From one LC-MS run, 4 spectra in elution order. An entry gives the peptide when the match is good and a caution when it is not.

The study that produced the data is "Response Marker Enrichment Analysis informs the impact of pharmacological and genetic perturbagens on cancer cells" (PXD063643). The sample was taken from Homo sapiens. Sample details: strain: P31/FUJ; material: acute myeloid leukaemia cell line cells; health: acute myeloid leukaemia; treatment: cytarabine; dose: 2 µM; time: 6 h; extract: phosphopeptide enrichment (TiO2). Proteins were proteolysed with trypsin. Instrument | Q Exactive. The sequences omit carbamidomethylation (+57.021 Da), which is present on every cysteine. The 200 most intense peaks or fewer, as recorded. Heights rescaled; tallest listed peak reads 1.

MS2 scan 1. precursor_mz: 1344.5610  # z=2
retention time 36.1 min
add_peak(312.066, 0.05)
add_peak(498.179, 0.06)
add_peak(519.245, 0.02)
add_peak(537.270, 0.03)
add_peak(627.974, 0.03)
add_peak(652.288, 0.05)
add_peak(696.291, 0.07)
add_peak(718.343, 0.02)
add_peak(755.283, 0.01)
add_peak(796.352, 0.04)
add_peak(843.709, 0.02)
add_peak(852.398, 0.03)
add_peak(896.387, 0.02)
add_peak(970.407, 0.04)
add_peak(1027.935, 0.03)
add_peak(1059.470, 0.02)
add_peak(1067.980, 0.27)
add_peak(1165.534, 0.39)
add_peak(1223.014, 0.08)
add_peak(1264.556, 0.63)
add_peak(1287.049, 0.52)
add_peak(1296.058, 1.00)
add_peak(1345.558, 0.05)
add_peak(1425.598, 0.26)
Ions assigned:
519.25 y4-18
537.27 y4
652.29 y5
718.34 internal PKDTFE
796.35 b7-98
852.40 y7
1059.47 y18-17^2
1067.98 y18^2
1165.53 y10
1425.60 b12-98
Top hit: S[+79.9663]QEEPKDTFEHDPSESIDEFNK, probability 0.90

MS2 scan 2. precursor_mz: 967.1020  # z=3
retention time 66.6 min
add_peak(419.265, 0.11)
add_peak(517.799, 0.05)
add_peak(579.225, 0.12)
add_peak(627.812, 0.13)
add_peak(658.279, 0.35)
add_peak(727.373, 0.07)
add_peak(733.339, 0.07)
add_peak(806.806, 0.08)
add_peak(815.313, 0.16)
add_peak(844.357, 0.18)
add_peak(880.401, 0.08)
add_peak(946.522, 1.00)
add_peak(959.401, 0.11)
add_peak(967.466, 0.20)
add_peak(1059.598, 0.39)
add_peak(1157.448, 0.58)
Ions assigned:
419.27 y4
579.23 b10-98^2
658.28 b6
806.81 b13^2
815.31 b14-98^2
844.36 b7
946.52 y9
959.40 b8
1059.60 y10
1157.45 b10-98
Top hit: RAADEDWDS[+79.9663]ELEDDLLGEDLLSGKK, probability 0.90

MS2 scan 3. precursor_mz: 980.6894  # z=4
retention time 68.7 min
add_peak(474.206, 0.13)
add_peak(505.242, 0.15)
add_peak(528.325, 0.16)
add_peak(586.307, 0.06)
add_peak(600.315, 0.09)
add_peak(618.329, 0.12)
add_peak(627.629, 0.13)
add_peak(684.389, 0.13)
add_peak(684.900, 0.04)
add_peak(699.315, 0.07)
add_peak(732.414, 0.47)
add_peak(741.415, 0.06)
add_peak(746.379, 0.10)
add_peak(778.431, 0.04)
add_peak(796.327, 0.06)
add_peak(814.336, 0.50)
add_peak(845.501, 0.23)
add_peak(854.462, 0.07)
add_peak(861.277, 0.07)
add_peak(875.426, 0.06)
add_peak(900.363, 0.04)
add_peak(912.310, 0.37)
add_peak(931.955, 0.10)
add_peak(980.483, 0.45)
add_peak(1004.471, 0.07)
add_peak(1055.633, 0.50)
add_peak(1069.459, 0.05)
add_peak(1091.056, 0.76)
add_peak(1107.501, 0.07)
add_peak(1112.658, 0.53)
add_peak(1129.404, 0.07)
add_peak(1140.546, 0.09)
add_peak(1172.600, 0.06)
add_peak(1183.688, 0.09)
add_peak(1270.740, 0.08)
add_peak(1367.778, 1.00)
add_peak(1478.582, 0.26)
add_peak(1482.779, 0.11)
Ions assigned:
505.24 b4
528.33 y9^2
600.32 b5-18
618.33 b5
684.39 y13^2
732.41 y6
746.38 b6
845.50 y7
854.46 y16^2
875.43 b7
1004.47 b8
1055.63 y9
1091.06 y21-98^2
1112.66 y10
1172.60 y22-98^2
1183.69 y11
1270.74 y12
1367.78 y13
1478.58 b12
1482.78 y14
Top hit: TFQQIQEEEDDDYPGSYS[+79.9663]PQDPSAGPLLTEELIK, probability 0.65 or TFQQIQEEEDDDYPGS[+79.9663]YSPQDPSAGPLLTEELIK, probability 0.20

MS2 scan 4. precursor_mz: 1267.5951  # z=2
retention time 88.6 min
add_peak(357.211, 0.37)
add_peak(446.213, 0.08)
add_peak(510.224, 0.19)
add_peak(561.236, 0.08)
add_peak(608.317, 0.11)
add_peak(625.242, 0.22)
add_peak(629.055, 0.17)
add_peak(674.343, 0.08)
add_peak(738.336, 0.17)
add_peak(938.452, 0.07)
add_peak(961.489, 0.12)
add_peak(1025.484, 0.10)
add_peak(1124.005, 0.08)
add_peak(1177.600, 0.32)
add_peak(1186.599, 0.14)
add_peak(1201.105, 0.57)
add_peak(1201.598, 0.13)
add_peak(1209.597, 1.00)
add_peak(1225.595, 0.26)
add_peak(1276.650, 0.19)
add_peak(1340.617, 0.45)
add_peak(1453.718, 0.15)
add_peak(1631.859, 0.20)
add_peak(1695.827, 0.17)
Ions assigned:
357.21 b3
510.22 y4
625.24 y5
738.34 y6
938.45 y8
961.49 y9-64
1025.48 y9
1225.60 y11
1340.62 y12
1453.72 y13
1695.83 y15
Top hit: EKVS[+79.9663]SIDLEIDSLSSLLDDM[+15.9949]TK, probability 0.50 or EKVSS[+79.9663]IDLEIDSLSSLLDDM[+15.9949]TK, probability 0.40